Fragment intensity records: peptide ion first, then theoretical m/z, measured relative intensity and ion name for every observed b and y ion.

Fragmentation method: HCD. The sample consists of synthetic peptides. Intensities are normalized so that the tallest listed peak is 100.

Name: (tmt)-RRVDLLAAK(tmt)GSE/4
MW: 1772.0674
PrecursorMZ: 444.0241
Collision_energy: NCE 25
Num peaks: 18
148.0604 34 y1
235.0925 14 y2
252.8275 7 b4^3
292.1139 6 y3
328.2168 8 b6^3
351.8959 15 b7^3
360.7081 2 y5^2
375.5749 15 b8^3
378.7375 11 b4^2
435.2796 16 b5^2
491.8216 8 b6^2
494.6609 100 b9^3
513.6680 89 b10^3
527.3401 19 b7^2
542.6787 66 b11^3
562.8587 6 b8^2
649.3718 7 y4
720.4089 3 y5

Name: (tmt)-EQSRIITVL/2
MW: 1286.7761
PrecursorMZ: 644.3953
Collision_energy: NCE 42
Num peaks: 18
132.1019 8 y1
231.1703 17 y2
332.2180 3 y3
359.2128 36 b1
365.7059 100 b4^2
422.2479 19 b5^2
465.2926 11 y8^2
478.7899 21 b6^2
487.2714 36 b2
529.3138 40 b7^2
574.3034 19 b3
578.8480 14 b8^2
730.4045 5 b4
801.5193 7 y7
843.4886 3 b5
929.5778 19 y8
956.5726 3 b6
1057.6204 3 b7

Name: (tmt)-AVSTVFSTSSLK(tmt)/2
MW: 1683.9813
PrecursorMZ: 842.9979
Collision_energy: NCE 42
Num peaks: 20
301.2073 100 b1
376.2757 56 y1
400.2757 50 b2
487.3078 39 b3
489.3598 19 y2
576.3918 14 y3
588.3555 49 b4
663.4238 13 y4
687.4238 32 b5
764.4716 8 y5
851.5035 12 y6
921.5243 7 b7
998.5720 11 y7
1022.5720 1 b8
1097.6404 3 y8
1109.6040 2 b9
1196.6360 1 b10
1198.6881 2 y9
1285.7201 4 y10
1384.7885 1 y11

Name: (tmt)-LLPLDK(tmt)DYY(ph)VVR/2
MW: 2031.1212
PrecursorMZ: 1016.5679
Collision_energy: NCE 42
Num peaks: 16
175.1190 31 y1
274.1874 5 y2
343.2543 100 b1
373.2558 3 y3
456.3383 44 b2
553.3911 3 b3
626.3204 4 y7^2
627.3971 6 b7^2
666.4752 2 b4
708.9288 3 b8^2
779.3488 37 y5
781.5021 12 b5
788.9023 3 y10^2
830.4436 2 b9^2
894.3757 2 y6
1251.6337 4 y7

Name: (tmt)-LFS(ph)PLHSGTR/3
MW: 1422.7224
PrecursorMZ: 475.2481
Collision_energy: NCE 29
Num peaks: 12
175.1190 8 y1
279.1432 100 y5^2
333.1881 13 y3
335.6852 2 y6^2
343.2543 8 b1
384.2116 32 y7^2
420.2201 90 y4
490.3227 7 b2
502.7620 5 b6^2
557.2791 63 y5
670.3631 7 y6
867.4579 11 b5